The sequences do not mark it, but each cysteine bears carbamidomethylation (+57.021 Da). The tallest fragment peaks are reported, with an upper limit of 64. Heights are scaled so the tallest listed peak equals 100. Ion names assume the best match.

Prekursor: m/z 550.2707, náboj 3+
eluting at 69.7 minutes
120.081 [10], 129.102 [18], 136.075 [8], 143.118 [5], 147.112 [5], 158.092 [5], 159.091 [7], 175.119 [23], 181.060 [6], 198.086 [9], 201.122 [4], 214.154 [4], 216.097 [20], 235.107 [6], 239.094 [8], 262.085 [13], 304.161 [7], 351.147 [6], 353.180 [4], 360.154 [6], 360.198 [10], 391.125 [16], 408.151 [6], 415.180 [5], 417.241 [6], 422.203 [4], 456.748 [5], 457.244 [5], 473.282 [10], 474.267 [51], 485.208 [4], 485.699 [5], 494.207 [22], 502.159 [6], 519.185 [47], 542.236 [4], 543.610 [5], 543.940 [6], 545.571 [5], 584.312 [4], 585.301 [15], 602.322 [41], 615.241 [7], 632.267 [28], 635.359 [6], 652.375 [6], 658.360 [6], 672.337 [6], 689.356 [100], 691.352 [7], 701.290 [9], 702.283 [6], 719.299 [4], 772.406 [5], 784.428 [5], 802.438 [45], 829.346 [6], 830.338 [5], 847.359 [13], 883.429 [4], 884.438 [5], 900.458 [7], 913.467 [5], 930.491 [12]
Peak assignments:
y1 +R: 175.12
y2 +E: 304.16
y3 +I: 417.24
y4 +G: 474.27
y5 +Q: 602.32
y6 +S: 689.36
y7 +L: 802.44
y8 +Q: 930.49
b2 +M[Oxidation]N: 262.09
b3 +E: 391.13
b4 +Q: 519.19
b5 +I: 632.27
b6 +S: 719.30
b7 +Q: 847.36
y1-NH3: 158.09
y4-NH3: 457.24
y5-H2O: 584.31
y5-NH3: 585.30
y7-H2O: 784.43
y8-NH3: 913.47
y8-H2O++: 456.75
b2-CH4SO: 198.09
b4-NH3: 502.16
b5-NH3: 615.24
b6-H2O: 701.29
b7-H2O: 829.35
b7-NH3: 830.34
int IS: 201.12
int SQ: 216.10
Possible identities:
- M[Oxidation]NEQISQLSQGIER - 99%
Calculated mass: 1647.7886 Da; Bond coverage: 12 of 13; Precursor neutral mass: 1647.790 Da; Residues the ladder does not order: M1-N2

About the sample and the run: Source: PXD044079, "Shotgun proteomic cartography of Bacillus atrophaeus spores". In terms of species, the sample is from Bacillus atrophaeus ATCC 9372. The sample: strain: ATCC 9372; material: spores; extract: SDS-PAGE single band, trypsin digest. The protease here was trypsin. Mass spectrometer: Q Exactive HF.